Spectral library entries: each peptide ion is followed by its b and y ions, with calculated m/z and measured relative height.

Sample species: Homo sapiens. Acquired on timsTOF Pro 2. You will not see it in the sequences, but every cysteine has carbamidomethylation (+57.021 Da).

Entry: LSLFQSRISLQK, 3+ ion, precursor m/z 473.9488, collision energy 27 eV
275.171 20% (y2)
473.279 100% (b8++)
480.285 60% (y8++)
553.819 35% (y9++)
610.362 42% (y10++)
653.878 31% (y11++)
744.473 31% (y6)
831.505 4% (y7)
832.468 21% (b7)
945.552 27% (b8)
1106.632 21% (y9)

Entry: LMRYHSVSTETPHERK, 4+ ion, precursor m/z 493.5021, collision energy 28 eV
333.688 57% (y5++)
432.257 48% (y3)
444.231 100% (b7++)
487.747 71% (b8++)
542.773 58% (y9++)
569.315 56% (y4)
635.823 78% (y11++)
653.316 35% (b11++)
666.368 68% (y5)
701.355 65% (b5)
767.416 45% (y6)
770.372 50% (b13++)
788.387 92% (b6)
896.458 44% (y7)
974.488 14% (b8)

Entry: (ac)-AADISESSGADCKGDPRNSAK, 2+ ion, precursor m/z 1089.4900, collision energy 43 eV
413.203 100% (b4)
500.235 93% (b5)
672.379 49% (y6)
844.427 80% (y8)
1506.601 37% (b15)

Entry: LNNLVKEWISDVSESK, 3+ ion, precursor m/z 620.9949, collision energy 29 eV
228.134 53% (b2)
342.177 38% (b3)
363.187 38% (y3)
376.177 67% (y7++)
406.237 23% (b7++)
450.219 37% (y4)
549.288 40% (y5)
554.330 68% (b5)
555.819 38% (b9++)
656.848 32% (b11++)
664.315 39% (y6)
703.862 51% (y12++)
751.347 100% (y7)
760.404 46% (y13++)
811.467 50% (b7)
817.425 57% (y14++)
864.431 58% (y8)
874.447 5% (y15++)
997.547 36% (b8)
1179.553 38% (y10)
1197.663 46% (b10)
1307.648 36% (y11)
1627.833 4% (b14)

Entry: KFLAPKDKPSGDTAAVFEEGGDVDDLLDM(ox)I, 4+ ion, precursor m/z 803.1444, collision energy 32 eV
394.164 39% (y3)
460.292 40% (b4)
507.248 40% (y4)
728.893 41% (b14++)
735.359 43% (y6)
764.412 44% (b15++)
813.946 100% (b16++)
850.386 29% (y7)
887.480 49% (b17++)
949.455 29% (y8)
952.002 32% (b18++)
1016.523 21% (b19++)
1045.034 29% (b20++)
1064.482 24% (y9)
1121.503 23% (y10)
1131.058 44% (b22++)
1178.525 20% (y11)
1238.106 37% (b24++)
1307.567 24% (y12)
1352.161 22% (b26++)